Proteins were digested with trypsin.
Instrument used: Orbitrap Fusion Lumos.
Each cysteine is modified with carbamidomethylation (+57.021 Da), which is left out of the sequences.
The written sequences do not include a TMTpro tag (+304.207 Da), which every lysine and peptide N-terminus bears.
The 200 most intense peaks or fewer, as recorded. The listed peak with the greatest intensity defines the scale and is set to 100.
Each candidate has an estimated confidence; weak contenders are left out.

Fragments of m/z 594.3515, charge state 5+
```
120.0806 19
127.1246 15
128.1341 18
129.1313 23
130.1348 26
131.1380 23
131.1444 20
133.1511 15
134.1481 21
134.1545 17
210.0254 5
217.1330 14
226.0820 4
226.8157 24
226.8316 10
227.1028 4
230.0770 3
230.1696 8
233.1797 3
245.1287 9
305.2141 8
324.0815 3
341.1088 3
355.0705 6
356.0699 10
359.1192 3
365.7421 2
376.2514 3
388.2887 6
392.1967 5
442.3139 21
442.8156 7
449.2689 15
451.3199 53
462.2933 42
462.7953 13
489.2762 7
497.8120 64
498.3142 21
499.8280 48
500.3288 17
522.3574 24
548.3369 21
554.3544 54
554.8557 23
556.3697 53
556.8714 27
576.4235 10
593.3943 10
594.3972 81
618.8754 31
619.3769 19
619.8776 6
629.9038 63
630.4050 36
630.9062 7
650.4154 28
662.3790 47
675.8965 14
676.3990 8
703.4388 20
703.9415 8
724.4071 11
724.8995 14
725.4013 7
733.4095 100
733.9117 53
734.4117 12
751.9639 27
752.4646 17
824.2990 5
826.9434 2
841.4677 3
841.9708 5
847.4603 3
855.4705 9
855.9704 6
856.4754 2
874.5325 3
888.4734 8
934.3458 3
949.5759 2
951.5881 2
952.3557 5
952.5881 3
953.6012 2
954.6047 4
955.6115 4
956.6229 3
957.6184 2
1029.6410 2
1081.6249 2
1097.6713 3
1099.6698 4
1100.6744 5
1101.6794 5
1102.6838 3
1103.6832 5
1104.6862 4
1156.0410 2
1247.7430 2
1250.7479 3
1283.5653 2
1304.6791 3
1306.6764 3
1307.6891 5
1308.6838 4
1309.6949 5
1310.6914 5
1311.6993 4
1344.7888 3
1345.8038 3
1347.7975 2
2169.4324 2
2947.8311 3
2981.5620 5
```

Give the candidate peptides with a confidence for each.
AKDALENDPFFLDKK
Confidence in the match: 99%
Alternatives: none

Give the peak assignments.
120.0806 is imm. F, 127.1246 is tag reporter, 128.1341 is tag reporter, 129.1313 is tag reporter, 130.1348 is tag reporter, 131.1380 is tag reporter, 131.1444 is tag reporter, 133.1511 is tag reporter, 134.1481 is tag reporter, 134.1545 is tag reporter, 217.1330 is int PF-CO, 230.0770 is int ND, 245.1287 is int PF, 305.2141 is cleaved tag, 341.1088 is int END-H2O, 359.1192 is int END, 376.2514 is b1, 392.1967 is int PFF, 442.3139 is y2 2+, 442.8156 is y2 2+ iso1, 451.3199 is y1, 462.2933 is b3 2+, 462.7953 is b3 2+ iso1, 497.8120 is b4 2+, 498.3142 is b4 2+ iso1, 499.8280 is y3 2+, 500.3288 is y3 2+ iso1, 548.3369 is int KD, 554.3544 is b5 2+, 554.8557 is b5 2+ iso1, 556.3697 is y4 2+, 556.8714 is y4 2+ iso1, 618.8754 is b6 2+, 619.3769 is int KDA, 629.9038 is y5 2+, 630.4050 is y5 2+ iso1, 630.9062 is y5 2+ iso2, 675.8965 is b7 2+, 676.3990 is b7 2+ iso1, 703.4388 is y6 2+, 703.9415 is y6 2+ iso1, 724.4071 is b8-H2O 2+, 724.8995 is b8-NH3 2+, 725.4013 is b8-NH3 2+ iso1, 733.4095 is b8 2+, 733.9117 is b8 2+ iso1, 734.4117 is b8 2+ iso2, 751.9639 is y7 2+, 752.4646 is y7 2+ iso1, 855.4705 is b10 2+, 855.9704 is b10 2+ iso1, 856.4754 is b10 2+ iso2

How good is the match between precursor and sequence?
The calculated m/z equals 594.3517; accordingly, the error equals -0.4 ppm.